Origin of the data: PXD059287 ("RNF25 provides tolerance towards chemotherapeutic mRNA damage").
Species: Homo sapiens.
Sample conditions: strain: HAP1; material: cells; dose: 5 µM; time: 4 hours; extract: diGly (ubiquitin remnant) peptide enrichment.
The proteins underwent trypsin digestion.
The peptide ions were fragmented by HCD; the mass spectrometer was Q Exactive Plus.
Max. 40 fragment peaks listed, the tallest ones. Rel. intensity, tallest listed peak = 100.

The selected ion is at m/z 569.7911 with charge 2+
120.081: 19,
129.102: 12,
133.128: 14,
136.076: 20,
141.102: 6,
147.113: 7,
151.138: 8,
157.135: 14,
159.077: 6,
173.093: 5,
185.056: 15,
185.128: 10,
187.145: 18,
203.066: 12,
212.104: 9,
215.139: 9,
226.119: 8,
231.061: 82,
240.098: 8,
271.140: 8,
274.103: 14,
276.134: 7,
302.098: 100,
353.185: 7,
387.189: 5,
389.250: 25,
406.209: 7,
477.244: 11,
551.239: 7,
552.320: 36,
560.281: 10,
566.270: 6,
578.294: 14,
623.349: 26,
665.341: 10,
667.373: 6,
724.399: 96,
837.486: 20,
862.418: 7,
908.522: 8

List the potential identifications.
DDAITAYK(gg)K, 98%

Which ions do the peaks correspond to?
y1-18 (129.102), Y immonium (136.076), y1 (147.113), internal-AI-28 (157.135), internal-TA (173.093), internal-AI (185.128), internal-IT-28 (187.145), a2 (203.066), internal-IT (215.139), b2 (231.061), a3 (274.103), b3 (302.098), y2 (389.250), internal-YK(gg) (406.209), internal-AYK(gg) (477.244), y3 (552.320), internal-TAYK(gg) (578.294), y4 (623.349), y5 (724.399), y6 (837.486), y7 (908.522)

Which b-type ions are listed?
b2 and b3.

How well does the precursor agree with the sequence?
Theory gives m/z 569.7906; the error is then +0.9 ppm.

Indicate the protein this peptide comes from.
Polymerase delta-interacting protein 3 (POLDIP3, Q9BY77), residues 325 to 333.